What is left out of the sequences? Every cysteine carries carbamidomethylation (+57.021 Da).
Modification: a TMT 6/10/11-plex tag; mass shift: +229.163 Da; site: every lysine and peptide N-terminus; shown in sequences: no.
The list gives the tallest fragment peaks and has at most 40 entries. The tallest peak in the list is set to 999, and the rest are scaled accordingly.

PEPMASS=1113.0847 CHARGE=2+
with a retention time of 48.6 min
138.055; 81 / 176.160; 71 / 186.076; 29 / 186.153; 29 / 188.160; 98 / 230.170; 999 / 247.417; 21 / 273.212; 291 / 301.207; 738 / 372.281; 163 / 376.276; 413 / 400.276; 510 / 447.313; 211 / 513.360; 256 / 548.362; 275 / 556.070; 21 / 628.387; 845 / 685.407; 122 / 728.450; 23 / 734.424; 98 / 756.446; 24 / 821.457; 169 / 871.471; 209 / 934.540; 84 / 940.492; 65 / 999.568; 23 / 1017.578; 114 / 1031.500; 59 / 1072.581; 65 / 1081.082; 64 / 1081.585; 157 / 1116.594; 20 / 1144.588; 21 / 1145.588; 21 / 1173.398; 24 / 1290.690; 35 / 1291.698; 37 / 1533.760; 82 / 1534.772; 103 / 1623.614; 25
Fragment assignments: 376.276 [y1 +K] | 447.313 [y2 +A] | 548.362 [y3 +T] | 734.424 [y5 +GE] | 821.457 [y6 +S] | 934.540 [y7 +L] | 1081.585 [y8 +M(ox)] | 301.207 [b1 +A] | 400.276 [b2 +V] | 513.360 [b3 +L] | 628.387 [b4 +D] | 685.407 [b5 +G] | 756.446 [b6 +A] | 871.471 [b7 +D] | 1031.500 [b8 +C] | 1144.588 [b9 +I] | 1017.578 [y8-CH4SO] | 1290.690 [y10-CH4SO] | 273.212 [a1] | 372.281 [a2] | 728.450 [a6] | 1116.594 [a9] | 1081.082 [p-CH4SO²⁺] | 230.170 [cleaved tag] | 1145.588 [b9 iso1] | 1291.698 [y10-CH4SO iso1]
Sequences that fit: {"AVLDGADCIM(ox)LSGETAK": "confident"}
Molecular formula: C88[13C]8H163N21[15N]2O32S2; Calculated monoisotopic mass: 2224.1485 Da; Error: +2.9 ppm; Matched intensity: 89%; Specificity: one end was not made by the enzyme

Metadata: Source organism: Mus musculus. Recorded for this sample: strain: C57BL/6 background; material: tibialis anterior muscle; health: mixed: healthy and Duchenne muscular dystrophy models; time: 80 weeks of age; multiplexed genotypes: wild type, mdx, mdx52 (3 mice each); fraction: IEF fraction 18. Proteolytic enzyme: trypsin. These are HCD spectra acquired on Q Exactive.